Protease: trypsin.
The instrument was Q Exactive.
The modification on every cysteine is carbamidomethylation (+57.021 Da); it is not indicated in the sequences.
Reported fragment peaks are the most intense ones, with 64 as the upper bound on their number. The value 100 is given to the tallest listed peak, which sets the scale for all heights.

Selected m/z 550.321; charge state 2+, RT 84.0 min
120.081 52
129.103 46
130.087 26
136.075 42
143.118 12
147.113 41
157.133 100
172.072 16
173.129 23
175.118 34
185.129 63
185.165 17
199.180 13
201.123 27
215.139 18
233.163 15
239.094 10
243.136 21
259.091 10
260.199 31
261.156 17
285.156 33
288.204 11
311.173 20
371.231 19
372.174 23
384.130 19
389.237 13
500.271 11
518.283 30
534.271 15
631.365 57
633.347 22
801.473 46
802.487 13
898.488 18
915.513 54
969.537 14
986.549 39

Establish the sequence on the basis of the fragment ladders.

For the precursor at m/z 550.321 in charge state 2+, the neutral mass is 1098.627 Da.

The y ladder begins at 19.018 (water plus a proton) and is read from the C-terminus:
y1 147.113: +128.095 = K
y2 260.199: +113.086 = L/I
y3 389.237: +129.038 = E
y4 518.283: +129.046 = E
y5 631.365: +113.082 = L/I
y7 801.473: +170.108 = perhaps A + V, or G + L/I (order unknown)
y8 915.513: +114.040 = N
y9 986.549: +71.036 = A
Intact peptide (MH+) less the final y ion: 113.09 = L/I

Partial sequence: LAN(170.108 Da)LEELK. I and L are not distinguished.

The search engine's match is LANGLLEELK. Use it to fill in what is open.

GL weighs 170.106, for the gap of 170.108.
The whole peptide comes to 1098.628 Da, against 1098.627 measured.

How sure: secure
Peak labels: y1-H2O (129.10), y1-NH3 (130.09), y1 (147.11), a2 (157.13), int. NG (172.07), b2 (185.13), int. LE-CO (215.14), int. LE (243.14), int. EE (259.09), y2 (260.20), int. NGL (285.16), y3-H2O (371.23), y3 (389.24), y4-H2O (500.27), y4 (518.28), y5 (631.37), y7 (801.47), y8-NH3 (898.49), y8 (915.51), y9-NH3 (969.54), y9 (986.55)